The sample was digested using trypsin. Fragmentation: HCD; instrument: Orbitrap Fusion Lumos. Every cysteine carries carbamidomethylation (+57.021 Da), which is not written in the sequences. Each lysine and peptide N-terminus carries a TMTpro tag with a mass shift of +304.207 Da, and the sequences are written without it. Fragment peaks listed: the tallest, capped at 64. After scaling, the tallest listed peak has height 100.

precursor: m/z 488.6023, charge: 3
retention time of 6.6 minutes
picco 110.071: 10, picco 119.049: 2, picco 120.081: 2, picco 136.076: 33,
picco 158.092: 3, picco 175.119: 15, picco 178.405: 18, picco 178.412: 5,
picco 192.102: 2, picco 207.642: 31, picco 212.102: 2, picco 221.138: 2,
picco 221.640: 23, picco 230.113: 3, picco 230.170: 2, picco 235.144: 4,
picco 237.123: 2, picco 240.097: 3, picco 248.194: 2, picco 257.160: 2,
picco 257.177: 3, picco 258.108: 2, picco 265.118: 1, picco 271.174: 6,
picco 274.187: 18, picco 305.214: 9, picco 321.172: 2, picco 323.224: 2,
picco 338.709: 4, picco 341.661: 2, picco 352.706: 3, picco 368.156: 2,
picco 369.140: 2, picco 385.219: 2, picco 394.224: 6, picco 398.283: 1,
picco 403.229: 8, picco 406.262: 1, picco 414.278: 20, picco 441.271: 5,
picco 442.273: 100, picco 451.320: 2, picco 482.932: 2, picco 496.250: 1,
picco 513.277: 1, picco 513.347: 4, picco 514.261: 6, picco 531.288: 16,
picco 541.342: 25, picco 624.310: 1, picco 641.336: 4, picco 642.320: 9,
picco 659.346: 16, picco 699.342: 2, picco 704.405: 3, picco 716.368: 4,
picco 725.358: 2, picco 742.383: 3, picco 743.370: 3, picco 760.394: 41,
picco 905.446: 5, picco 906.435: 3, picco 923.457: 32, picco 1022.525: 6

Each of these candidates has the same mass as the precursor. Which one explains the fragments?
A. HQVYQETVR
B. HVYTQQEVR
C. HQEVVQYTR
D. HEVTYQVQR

B fits best. Matched b and y ion counts: 5 for A, 14 for B, 4 for C and 4 for D.

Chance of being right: 0.99
Ion assignments:
ion	m/z
y1 +R	175.119
y2 +V	274.187
y3 +E	403.229
y4 +Q	531.288
y5 +Q	659.346
y6 +T	760.394
y7 +Y	923.457
y8 +V	1022.525
b1 +H	442.273
b1++	221.640
b2 +V	541.342
b2++	271.174
b3 +Y	704.405
b3++	352.706
y1-NH3	158.092
y2-NH3	257.160
y3-H2O	385.219
y4-H2O	513.277
y4-NH3	514.261
y5-H2O	641.336
y5-NH3	642.320
y5-H2O++	321.172
y6-H2O	742.383
y6-NH3	743.370
y7-H2O	905.446
y7-NH3	906.435
b4-H2O++	394.224
a1	414.278
a2	513.347
int(TQ-H2O)	212.102
int(TQ)	230.113
int(YT-CO)	237.123
int(QE-H2O)	240.097
int(QE)	258.108
int(YT)	265.118
H immonium	110.071
Y immonium	136.076
whole tag	305.214